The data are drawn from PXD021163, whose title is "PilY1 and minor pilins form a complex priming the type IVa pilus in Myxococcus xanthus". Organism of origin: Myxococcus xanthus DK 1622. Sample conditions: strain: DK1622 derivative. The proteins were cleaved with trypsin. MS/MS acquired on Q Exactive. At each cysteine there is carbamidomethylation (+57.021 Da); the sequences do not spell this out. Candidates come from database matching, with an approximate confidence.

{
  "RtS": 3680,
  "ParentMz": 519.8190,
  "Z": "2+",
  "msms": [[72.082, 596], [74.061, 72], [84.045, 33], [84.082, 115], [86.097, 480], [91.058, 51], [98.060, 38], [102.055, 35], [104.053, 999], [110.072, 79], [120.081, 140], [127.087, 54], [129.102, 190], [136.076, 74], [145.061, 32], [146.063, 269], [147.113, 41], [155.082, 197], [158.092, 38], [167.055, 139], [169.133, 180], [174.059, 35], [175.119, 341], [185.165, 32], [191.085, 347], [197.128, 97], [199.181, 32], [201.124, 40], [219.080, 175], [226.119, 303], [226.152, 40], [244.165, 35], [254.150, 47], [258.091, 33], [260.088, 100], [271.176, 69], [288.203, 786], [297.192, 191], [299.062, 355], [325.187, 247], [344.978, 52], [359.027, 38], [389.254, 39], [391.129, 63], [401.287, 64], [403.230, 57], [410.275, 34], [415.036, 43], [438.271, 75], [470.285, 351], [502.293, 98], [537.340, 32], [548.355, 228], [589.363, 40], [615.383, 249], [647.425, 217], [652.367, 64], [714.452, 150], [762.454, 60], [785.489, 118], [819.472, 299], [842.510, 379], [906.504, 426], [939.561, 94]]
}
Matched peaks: 288.203 = y2; 72.082 = immonium V; 86.097 = immonium L/I; 842.510 = y8; 470.285 = y9^2; 175.119 = y1; 226.119 = internal-PGA; 615.383 = y5; 325.187 = b4; 155.082 = internal-PG; 297.192 = a4; 169.133 = a2; 714.452 = y6; 785.489 = y7; 197.128 = b2; 939.561 = y9; 438.271 = internal-PGAVL; 271.176 = y2-NH3; 403.230 = y3; 127.087 = internal-PG-CO; 254.150 = b3; 226.152 = a3; 158.092 = y1-NH3; 537.340 = b6
Candidate peptides:
1. VPGAVLVDLR, almost certain
PTMs: none | Monoisotopic mass: 1037.6233 Da | Mass error: +0.1 ppm | Intensity explained: 50% | Protein match: Phosphate/phosphite/phosphonate ABC transporter substrate-binding protein (MXAN_4560, Q1D3P5) | Protein positions: 238-247 | Organism: Myxococcus xanthus | Observed mass: 1037.623 Da | Order taken from the database: none